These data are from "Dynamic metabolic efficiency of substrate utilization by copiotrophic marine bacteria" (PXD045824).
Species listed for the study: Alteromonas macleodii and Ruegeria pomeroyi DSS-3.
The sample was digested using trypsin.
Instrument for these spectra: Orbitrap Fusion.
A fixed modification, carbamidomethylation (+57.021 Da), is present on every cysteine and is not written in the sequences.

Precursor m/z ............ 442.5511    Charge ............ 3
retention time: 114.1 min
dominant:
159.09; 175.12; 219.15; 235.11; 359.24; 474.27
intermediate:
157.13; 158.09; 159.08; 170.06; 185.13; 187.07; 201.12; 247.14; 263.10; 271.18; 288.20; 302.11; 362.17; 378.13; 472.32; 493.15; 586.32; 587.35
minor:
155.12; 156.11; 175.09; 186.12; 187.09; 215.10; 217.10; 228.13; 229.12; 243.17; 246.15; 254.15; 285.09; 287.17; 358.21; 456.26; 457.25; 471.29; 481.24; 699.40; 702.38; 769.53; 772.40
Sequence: FVDFDDLDALR (confidence 0.99)
Theoretical neutral mass: 1324.6299 Da
Precursor error: +1.2 ppm
Backbone bonds with an ion: 8 of 10
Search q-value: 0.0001
Protein: O-acetylhomoserine aminocarboxypropyltransferase (SPO1431, Q5LTI3)
Position in protein: 133-143
Precursor neutral mass: 1324.631 Da
Order not fixed by the main ion series: F1-V2, F4-D5
Annotation: 157.13 [int. AL-CO] | 158.09 [y1-NH3] | 159.08 [int. DA-CO] | 175.12 [y1] | 185.13 [int. AL] | 187.07 [int. DA] | 201.12 [int. DL-CO] | 215.10 [int. VD] | 219.15 [a2] | 229.12 [int. DL] | 235.11 [int. DF-CO] | 247.14 [b2] | 263.10 [int. DF] | 271.18 [y2-NH3] | 288.20 [y2] | 359.24 [y3] | 362.17 [b3] | 378.13 [int. DFD] | 456.26 [y4-H2O] | 474.27 [y4] | 493.15 [int. DFDD] | 587.35 [y5] | 702.38 [y6]